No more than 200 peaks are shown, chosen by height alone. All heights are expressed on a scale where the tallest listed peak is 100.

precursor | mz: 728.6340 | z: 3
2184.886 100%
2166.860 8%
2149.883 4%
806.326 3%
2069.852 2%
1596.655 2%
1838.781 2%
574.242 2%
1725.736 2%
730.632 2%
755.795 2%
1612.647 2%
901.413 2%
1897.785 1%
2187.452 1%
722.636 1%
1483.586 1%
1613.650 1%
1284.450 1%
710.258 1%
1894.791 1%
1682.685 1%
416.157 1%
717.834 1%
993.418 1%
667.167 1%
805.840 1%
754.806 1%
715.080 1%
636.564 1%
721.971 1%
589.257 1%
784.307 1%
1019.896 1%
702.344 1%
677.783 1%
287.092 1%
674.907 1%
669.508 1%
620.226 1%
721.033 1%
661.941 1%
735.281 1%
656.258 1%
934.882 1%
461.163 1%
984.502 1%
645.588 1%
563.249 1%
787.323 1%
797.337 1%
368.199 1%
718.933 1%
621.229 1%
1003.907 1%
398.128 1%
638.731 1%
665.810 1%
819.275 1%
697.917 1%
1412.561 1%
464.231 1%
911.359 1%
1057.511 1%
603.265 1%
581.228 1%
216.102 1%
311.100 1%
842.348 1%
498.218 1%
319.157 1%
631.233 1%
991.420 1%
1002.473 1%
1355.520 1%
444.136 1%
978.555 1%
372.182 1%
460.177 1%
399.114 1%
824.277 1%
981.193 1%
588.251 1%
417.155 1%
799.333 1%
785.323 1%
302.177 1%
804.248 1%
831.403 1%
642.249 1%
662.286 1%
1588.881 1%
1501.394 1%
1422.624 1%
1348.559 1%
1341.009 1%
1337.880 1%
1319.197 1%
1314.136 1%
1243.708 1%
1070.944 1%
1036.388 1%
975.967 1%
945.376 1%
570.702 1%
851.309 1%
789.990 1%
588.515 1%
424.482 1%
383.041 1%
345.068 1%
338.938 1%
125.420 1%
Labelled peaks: none made
Candidate peptides: no peptide assigned
Neutral mass: 2182.880 Da

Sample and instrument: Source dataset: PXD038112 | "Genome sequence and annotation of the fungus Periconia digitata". This sample is of Periconia digitata origin. Experimental condition: strain: Y3 (CNCM I-4278); material: mycelium. The proteins had been digested by trypsin. The instrument used was timsTOF Pro.